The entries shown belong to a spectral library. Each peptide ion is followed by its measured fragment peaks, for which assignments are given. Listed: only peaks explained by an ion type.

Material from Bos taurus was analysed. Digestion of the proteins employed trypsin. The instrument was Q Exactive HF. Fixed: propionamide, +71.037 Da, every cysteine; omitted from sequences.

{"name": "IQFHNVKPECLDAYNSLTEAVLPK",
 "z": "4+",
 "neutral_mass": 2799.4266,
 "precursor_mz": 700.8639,
 "peaks": {"757.445": [100, "y7"], "244.165": [74, "y2"], "783.893": [43, "b13++"], "739.386": [32, "b6"], "865.417": [29, "b14++"], "656.397": [28, "y6"], "527.359": [24, "y5"], "922.449": [22, "b15++"], "357.251": [21, "y3"], "748.371": [18, "b12++"], "242.149": [18, "b2"], "401.202": [16, "internal-TEAV"], "965.959": [15, "b16++"], "956.961": [15, "b16-H2O++"], "629.258": [14, "internal-PECLD"], "870.526": [13, "y8"], "226.154": [11, "y2-H2O"], "278.112": [11, "internal-YN"], "401.148": [10, "internal-PEC"], "302.135": [10, "internal-TEA"], "227.102": [9, "internal-PE"], "775.385": [9, "b13-NH3++"], "640.312": [8, "b5"], "300.157": [8, "internal-LDA"], "470.278": [8, "y9-H2O++"], "1053.597": [8, "y10-H2O"], "231.097": [8, "internal-TE"], "526.279": [8, "b4"], "1064.499": [7, "b18-NH3++"], "202.082": [7, "internal-NS"], "215.139": [7, "internal-LT"]}}
Posterior probability: 99%

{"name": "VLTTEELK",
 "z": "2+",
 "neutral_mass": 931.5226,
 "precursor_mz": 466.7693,
 "peaks": {"86.097": [100, "Imm-L/I"], "185.165": [83, "a2"], "72.081": [69, "Imm-V"], "720.376": [39, "y6"], "213.160": [24, "b2"], "260.197": [20, "y2"], "129.102": [12, "y1-H2O"], "147.113": [12, "y1"], "619.327": [8, "y5"], "84.081": [8, "Imm-K-NH3"], "461.187": [7, "internal-TTEE"], "833.456": [7, "y7"], "130.087": [6, "y1-NH3"], "457.759": [5, "precursor-H2O++"], "408.228": [5, "y7-H2O++"], "84.045": [5, "Imm-E-H2O"], "74.060": [5, "Imm-T"], "371.228": [4, "y3-H2O"], "815.451": [4, "y7-H2O"], "389.238": [3, "y3"], "518.282": [3, "y4"], "215.140": [3, "internal-LT"], "102.055": [3, "Imm-E"], "203.101": [2, "internal-TT"], "185.093": [2, "internal-TT-H2O"], "242.187": [2, "y2-H2O"], "259.093": [2, "internal-EE"], "360.143": [2, "internal-TEE"], "702.369": [2, "y6-H2O"]}}
Posterior probability: 99%